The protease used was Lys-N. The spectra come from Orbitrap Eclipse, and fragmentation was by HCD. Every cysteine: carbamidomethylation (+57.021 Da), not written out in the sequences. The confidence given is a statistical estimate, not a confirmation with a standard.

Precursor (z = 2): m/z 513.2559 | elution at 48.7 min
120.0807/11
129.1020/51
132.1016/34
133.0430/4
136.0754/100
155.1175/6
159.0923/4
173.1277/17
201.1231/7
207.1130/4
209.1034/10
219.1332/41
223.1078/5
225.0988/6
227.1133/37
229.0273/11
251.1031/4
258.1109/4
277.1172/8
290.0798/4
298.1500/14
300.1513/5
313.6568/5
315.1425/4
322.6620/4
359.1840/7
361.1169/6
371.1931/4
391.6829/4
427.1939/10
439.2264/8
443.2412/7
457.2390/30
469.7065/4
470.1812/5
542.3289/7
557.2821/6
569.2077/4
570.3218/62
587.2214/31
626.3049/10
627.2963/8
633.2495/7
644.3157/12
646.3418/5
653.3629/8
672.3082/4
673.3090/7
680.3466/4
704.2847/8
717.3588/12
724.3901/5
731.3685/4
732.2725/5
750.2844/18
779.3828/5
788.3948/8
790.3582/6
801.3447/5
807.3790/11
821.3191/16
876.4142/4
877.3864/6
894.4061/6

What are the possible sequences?
KWQNSYSI
Confidence: near certain, 99%

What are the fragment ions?
y1 (132.1016) | y2 (219.1332) | b3 (443.2412) | b4 (557.2821) | b5 (644.3157) | b5++ (322.6620) | b6 (807.3790) | b7 (894.4061) | y2-H2O (201.1231) | b2-NH3 (298.1500) | b5-H2O (626.3049) | b5-NH3 (627.2963) | b5-H2O++ (313.6568) | b6-NH3 (790.3582) | b7-NH3 (877.3864) | a6 (779.3828) | immonium Y (136.0754) | immonium W (159.0923)

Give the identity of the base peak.
m/z 136.0754 is labelled immonium Y, which refers to the immonium ion of tyrosine.

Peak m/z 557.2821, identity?
m/z 557.2821 is assigned as b4, that is, the first 4 residues (KWQN), charge 1+.

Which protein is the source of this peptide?
Ubiquitin-conjugating enzyme E2 variant 1 (UBE2V1, Q13404), residues 110 to 117 (shared; other genes: 1).